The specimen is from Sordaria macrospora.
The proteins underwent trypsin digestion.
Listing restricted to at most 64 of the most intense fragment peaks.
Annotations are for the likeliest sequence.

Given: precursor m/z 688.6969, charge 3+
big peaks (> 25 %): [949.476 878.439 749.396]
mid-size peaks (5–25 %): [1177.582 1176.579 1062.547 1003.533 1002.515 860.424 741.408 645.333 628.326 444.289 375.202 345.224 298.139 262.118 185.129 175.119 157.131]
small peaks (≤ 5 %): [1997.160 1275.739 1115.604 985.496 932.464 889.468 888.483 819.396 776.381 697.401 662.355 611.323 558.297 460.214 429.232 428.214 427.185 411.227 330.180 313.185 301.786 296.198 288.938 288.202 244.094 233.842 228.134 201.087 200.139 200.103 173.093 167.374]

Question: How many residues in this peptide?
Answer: 18 residues in total.

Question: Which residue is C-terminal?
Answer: The residue is arginine (R).

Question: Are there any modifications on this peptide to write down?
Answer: Yes; dioxidation on W14.

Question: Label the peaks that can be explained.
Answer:
* 175.119 = y1 +R
* 288.202 = y2 +L
* 345.224 = y3 +G
* 444.289 = y4 +V
* 662.355 = y5 +W(diox)
* 749.396 = y6 +S
* 375.202 = y6++
* 878.439 = y7 +E
* 949.476 = y8 +A
* 1062.547 = y9 +L
* 1176.579 = y10 +N
* 185.129 = b2 +LA
* 313.185 = b3 +Q
* 428.214 = b4 +D
* 628.326 = b6 +SL
* 741.408 = b7 +L
* 888.483 = b8 +F
* 1002.515 = b9 +N
* 1115.604 = b10 +L
* 645.333 = y5-NH3
* 860.424 = y7-H2O
* 932.464 = y8-NH3
* 985.496 = b9-NH3
* 157.131 = a2
* 173.093 = internal-AE-CO
* 200.103 = internal-AQ
* 200.139 = internal-NL-CO
* 201.087 = internal-AE
* 228.134 = internal-NL
* 262.118 = internal-FN
* 429.232 = internal-DSLL
* 1177.582 = y10 iso1

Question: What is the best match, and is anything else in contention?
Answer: LAQDSLLFNLAESW(diox)VGLR, probability 90%

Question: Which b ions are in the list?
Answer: b2, b3, b4, b6, b7, b8, b9 and b10.

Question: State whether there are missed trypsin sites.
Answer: The peptide contains none.

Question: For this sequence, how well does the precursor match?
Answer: The theoretical value, m/z 688.6969, yields a relative error of +0.1 ppm.